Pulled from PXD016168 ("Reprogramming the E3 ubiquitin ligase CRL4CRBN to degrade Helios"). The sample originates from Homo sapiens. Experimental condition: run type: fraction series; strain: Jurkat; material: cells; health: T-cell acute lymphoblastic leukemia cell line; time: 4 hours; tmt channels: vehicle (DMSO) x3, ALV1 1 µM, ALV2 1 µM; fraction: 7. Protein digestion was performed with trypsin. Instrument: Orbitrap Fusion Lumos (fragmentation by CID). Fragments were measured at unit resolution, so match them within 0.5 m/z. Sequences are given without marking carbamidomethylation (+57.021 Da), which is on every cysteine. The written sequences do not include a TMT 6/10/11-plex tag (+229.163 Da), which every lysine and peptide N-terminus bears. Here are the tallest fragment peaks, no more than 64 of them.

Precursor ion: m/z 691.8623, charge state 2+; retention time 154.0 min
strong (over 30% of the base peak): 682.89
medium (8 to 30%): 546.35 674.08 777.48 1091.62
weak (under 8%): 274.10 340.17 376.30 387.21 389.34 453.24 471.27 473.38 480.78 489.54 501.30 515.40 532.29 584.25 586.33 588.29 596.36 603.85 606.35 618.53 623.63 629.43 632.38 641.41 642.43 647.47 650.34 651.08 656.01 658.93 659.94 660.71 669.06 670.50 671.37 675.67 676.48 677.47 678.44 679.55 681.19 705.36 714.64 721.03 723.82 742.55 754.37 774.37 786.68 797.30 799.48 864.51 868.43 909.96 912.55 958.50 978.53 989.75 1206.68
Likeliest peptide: VWYVSNIDGT (confident)
Modifications: only the fixed ones | Chemical formula: C61[13C]4H96N13[15N]O19 | Bonds covered: 7 of 9 | Source protein: Glucose-6-phosphate isomerase (GPI, P06744) | Residues: 181-190 | Peptide ends: one end was not made by the enzyme | Order taken from the database: V1-W2, G9-T10
Assignments: y3-H2O+ 274.10, b2+ 515.40, y6-H2O+ 588.29, y6+ 606.35, b3+ 678.44, b3+ iso1 679.55, prec-H2O++ 682.89, b4+ 777.48, b5+ 864.51, b6+ 978.53, b7+ 1091.62, b8+ 1206.68